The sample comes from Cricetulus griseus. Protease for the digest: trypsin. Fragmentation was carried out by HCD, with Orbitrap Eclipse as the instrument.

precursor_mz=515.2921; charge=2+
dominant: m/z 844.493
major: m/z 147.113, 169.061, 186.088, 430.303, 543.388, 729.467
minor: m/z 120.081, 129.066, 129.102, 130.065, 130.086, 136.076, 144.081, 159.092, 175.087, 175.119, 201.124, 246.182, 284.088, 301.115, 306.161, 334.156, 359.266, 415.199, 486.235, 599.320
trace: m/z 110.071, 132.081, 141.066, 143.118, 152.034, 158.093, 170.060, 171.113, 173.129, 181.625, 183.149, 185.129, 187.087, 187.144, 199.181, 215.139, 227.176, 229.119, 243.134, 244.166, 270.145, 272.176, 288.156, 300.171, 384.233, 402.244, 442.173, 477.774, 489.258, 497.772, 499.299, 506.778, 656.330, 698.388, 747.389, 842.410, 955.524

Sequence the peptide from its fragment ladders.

Precursor m/z 515.2921 at 2+ works out to 1028.570 Da neutral mass.

Starting from water plus a proton (19.018), the y series reads from the C-terminus:
y1 147.113: +128.095 = K
y2 246.182: +99.069 = V
y3 359.266: +113.084 = L/I
y4 430.303: +71.037 = A
y5 543.388: +113.085 = L/I
y6 729.467: +186.079 = W
y7 844.493: +115.026 = D
Taking the last y ion from MH+ leaves 185.08 = a gap that may be A + N, or G + Q (this step gives no order)

b series read N-terminus first; origin at a proton (1.007):
b2 186.088: +185.081 = a gap that may be A + N, or G + Q (this step gives no order)
b3 301.115: +115.027 = D

Partial sequence: {185.081}DWLALVK. Read L as L or I.

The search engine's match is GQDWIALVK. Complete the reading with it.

185.081 = GQ (calculated 185.080)
The peptide's calculated mass is 1028.565 Da.

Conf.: confident
Assignments: 147.113: y1, 246.182: y2, 359.266: y3, 430.303: y4, 543.388: y5, 729.467: y6, 844.493: y7, 186.088: b2, 301.115: b3, 129.102: y1-H2O, 130.086: y1-NH3, 955.524: y8-NH3, 477.774: y8-H2O^2, 169.061: b2-NH3, 284.088: b3-NH3, 158.093: a2, 506.778: p-NH3^2, 185.129: int(IA), 272.176: int(WI-CO), 300.171: int(WI), 415.199: int(DWI), 486.235: int(DWIA), 159.092: imm(W)